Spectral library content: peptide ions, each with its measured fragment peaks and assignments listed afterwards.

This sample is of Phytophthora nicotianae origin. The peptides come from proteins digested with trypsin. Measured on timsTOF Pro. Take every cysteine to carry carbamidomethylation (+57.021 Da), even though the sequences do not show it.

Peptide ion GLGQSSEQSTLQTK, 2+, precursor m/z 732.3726
picco 1463.74 int. 100 "precursor"
picco 1455.18 int. 1
picco 1447.73 int. 4
picco 1445.71 int. 32
picco 1428.69 int. 9
picco 1419.70 int. 4
picco 1317.64 int. 2 "b13"
picco 1293.65 int. 33 "y12"
picco 1275.62 int. 17 "y12-H2O"
picco 1236.62 int. 6 "y11"
picco 1221.58 int. 2
picco 1218.59 int. 7 "y11-H2O"
picco 1202.58 int. 1
picco 1108.55 int. 25 "y10"
picco 1090.54 int. 3 "y10-H2O"
picco 1072.55 int. 3
picco 1052.49 int. 1
picco 1024.55 int. 1
picco 1023.47 int. 2
picco 1021.51 int. 14 "y9"
picco 957.43 int. 1 "b10-H2O"
picco 934.49 int. 8 "y8"
picco 916.48 int. 2 "y8-H2O"
picco 874.40 int. 1 "b9"
picco 858.35 int. 1
picco 856.38 int. 2 "b9-H2O"
picco 808.36 int. 1
picco 805.46 int. 9 "y7"
picco 787.39 int. 6
picco 768.40 int. 1
picco 743.34 int. 1
picco 723.86 int. 7 "precursor-NH3++"
picco 714.36 int. 2
picco 706.36 int. 1
picco 679.30 int. 1
picco 677.39 int. 13 "y6"
picco 670.31 int. 1
picco 641.29 int. 3 "b7-H2O"
picco 630.30 int. 1
picco 621.81 int. 1
picco 621.24 int. 1
picco 619.31 int. 1
picco 610.87 int. 1
picco 600.22 int. 1
picco 590.35 int. 5 "y5"
picco 555.29 int. 1
picco 489.31 int. 2 "y4"
picco 436.14 int. 2
picco 376.22 int. 4 "y3"
picco 356.20 int. 2 "b4"
picco 332.18 int. 2
picco 324.14 int. 2
picco 315.17 int. 2
Confidence: confident, 99%